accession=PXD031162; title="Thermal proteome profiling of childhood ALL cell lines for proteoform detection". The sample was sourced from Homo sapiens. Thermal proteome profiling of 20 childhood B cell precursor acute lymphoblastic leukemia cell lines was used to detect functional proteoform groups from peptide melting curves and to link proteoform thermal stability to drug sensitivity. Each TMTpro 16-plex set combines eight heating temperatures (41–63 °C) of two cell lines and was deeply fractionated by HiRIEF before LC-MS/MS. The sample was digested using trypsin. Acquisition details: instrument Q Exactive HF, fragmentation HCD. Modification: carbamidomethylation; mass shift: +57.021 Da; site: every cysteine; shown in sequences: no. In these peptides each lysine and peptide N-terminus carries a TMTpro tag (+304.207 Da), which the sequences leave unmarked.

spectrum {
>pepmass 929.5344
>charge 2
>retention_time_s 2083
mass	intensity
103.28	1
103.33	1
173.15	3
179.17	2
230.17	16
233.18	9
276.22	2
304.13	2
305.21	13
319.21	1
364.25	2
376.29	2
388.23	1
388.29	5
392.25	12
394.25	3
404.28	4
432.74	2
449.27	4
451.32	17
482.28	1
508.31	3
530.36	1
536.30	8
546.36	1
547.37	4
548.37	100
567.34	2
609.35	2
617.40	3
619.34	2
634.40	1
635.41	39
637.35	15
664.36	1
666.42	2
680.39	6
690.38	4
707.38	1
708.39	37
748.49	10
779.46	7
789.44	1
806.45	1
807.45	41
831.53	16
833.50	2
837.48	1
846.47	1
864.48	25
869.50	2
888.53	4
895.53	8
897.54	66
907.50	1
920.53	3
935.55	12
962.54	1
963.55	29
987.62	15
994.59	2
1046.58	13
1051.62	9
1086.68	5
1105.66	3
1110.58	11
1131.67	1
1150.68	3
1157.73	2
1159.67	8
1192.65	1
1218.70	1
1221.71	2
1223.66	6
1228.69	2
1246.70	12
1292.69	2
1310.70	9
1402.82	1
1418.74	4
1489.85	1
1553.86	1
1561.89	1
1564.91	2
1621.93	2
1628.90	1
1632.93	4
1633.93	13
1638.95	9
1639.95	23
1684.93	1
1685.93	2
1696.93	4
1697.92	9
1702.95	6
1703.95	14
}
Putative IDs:
1. SGSTAVGVM[+15.9949]ISPK: 99%
Theoretical neutral mass: 1857.0527 Da
Precursor mass error: +0.8 ppm
Explained intensity: 76%
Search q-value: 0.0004
Measured neutral mass: 1857.054 Da
Residues the ladder does not order: none
Assignments:
548.37 y2+
897.54 p-CH4SO++
807.45 b6+
635.41 y3+
708.39 b5+
963.55 b8+
864.48 b7+
451.32 y1+
831.53 y5-CH4SO+
987.62 y7-CH4SO+
637.35 b4+
1046.58 b9-CH4SO+
305.21 cleaved tag
935.55 a8+
392.25 b1+
1246.70 b11-CH4SO+
1110.58 b9+
748.49 y4+
1051.62 y7+
1310.70 b11+
1159.67 b10-CH4SO+
536.30 b3+
895.53 y5+
779.46 a6+
1223.66 b10+
680.39 a5+
1086.68 y8-CH4SO+
690.38 b5-H2O+
449.27 b2+
617.40 y3-H2O+
508.31 a3+
920.53 p-H2O++
1150.68 y8+
609.35 a4+
364.25 a1+
1157.73 y9-CH4SO+
619.34 b4-H2O+
304.13 internal-GVM[+15.9949]
1292.69 b11-H2O+
1221.71 y9+
994.59 y6+
789.44 b6-H2O+
1402.82 y12-CH4SO+
530.36 y2-H2O+
846.47 b7-H2O+